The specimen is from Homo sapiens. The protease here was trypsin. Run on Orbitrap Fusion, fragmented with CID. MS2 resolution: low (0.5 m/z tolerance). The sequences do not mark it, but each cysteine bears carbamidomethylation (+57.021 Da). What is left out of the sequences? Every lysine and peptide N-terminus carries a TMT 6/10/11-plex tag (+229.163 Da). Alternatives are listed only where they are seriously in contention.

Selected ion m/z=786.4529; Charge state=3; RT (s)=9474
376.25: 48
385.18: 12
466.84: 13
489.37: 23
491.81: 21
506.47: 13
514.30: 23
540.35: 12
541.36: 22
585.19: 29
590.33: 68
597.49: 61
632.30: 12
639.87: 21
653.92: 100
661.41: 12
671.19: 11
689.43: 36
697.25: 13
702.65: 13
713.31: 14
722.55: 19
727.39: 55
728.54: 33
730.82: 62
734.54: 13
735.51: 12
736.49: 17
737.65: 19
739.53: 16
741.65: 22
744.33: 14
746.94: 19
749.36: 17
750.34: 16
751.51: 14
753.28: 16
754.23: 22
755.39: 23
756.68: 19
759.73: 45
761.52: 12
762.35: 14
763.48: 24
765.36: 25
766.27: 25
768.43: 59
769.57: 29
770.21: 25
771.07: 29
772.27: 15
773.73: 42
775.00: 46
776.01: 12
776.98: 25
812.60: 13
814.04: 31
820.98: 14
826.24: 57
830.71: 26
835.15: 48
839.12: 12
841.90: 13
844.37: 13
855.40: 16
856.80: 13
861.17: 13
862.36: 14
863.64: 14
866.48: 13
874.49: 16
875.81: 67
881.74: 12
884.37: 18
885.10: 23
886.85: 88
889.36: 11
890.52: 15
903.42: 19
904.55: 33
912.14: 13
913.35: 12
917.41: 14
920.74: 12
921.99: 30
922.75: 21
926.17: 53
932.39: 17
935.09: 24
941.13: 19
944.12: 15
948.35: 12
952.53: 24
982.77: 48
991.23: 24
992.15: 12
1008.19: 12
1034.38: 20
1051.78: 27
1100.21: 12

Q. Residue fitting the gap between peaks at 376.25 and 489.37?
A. A residue mass of 113.08, that of leucine or isoleucine (L/I), matches the observed gap of 113.12.

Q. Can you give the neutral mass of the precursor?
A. M = (m/z − 1.00728) × 3 = 2356.337 Da.

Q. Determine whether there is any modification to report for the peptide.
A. No, nothing to report.

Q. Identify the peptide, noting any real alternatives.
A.
1) VFGVHYFNIFNTVTLK | 0.99

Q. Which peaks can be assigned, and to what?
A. 376.25 (y1), 489.37 (y2), 590.33 (y3), 597.49 (b8++), 632.30 (b4), 639.87 (y9++), 653.92 (b9++), 689.43 (y4), 727.39 (b10++), 835.15 (b12++), 863.64 (y12++), 904.55 (y6), 926.17 (b14-H2O++), 935.09 (b14++)

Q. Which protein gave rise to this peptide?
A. RecQ-like DNA helicase BLM (BLM, P54132), residues 1232 to 1247.

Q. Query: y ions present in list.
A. y1, y2, y3, y4, y6, y9 and y12.

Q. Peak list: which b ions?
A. b4, b8, b9, b10, b12 and b14.